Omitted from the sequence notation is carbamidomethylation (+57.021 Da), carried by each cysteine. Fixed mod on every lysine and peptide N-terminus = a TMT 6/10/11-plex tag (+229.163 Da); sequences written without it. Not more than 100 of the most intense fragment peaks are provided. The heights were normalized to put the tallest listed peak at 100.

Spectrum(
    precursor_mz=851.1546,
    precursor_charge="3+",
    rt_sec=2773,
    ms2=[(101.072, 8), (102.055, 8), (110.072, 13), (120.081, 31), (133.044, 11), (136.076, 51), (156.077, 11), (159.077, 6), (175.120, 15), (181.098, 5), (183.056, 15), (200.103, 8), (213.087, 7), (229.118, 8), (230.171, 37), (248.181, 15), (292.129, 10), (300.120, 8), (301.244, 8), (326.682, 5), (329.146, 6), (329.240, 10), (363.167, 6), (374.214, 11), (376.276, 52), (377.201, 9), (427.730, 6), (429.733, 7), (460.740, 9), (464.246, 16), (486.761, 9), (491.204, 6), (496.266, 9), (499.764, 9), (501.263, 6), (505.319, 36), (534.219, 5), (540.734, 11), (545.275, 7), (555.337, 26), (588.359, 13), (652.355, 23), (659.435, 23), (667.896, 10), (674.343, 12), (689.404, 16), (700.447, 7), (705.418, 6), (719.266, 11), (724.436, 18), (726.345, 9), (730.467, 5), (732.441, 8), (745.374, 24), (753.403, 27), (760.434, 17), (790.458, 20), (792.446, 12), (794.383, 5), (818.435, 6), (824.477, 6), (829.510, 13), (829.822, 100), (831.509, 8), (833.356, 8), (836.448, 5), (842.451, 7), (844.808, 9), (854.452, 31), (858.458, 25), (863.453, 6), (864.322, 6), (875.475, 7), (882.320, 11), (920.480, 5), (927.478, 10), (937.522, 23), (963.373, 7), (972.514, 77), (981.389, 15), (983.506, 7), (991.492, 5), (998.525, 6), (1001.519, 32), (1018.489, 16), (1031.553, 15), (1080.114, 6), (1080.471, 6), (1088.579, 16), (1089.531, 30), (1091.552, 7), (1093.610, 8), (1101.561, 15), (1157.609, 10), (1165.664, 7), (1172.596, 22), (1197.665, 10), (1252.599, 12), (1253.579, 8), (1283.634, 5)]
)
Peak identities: 101.07 [Imm-Q], 102.06 [Imm-E], 120.08 [Imm-F], 230.17 [whole tag], 301.24 [a1], 329.24 [b1], 376.28 [y1], 496.27 [y6++], 505.32 [y2], 588.36 [y3-H2O], 732.44 [b8++], 829.82 [p-CH4SO+++], 1088.58 [y7]
Candidate peptides:
* VLM(ox)EIFQKPQEQTEK, probability 0.90
Mods: oxidation on M3
Chemical formula: C106[13C]12H194N23[15N]3O33S
Precursor error: +3.3 ppm
Explained intensity: 23%
Protein match: Neuromedin-U (Nmu, P12760)
Protein's organism: Rattus norvegicus
Observed mass: 2550.442 Da

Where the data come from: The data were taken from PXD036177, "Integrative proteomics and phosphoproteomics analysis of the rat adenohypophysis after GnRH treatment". Sample organism: Rattus norvegicus. Recorded for this sample: material: adenohypophysis; multiplexed conditions: negative control and GnRH (gonadorelin) treated. For digestion, trypsin was used. Acquired on Q Exactive HF with HCD.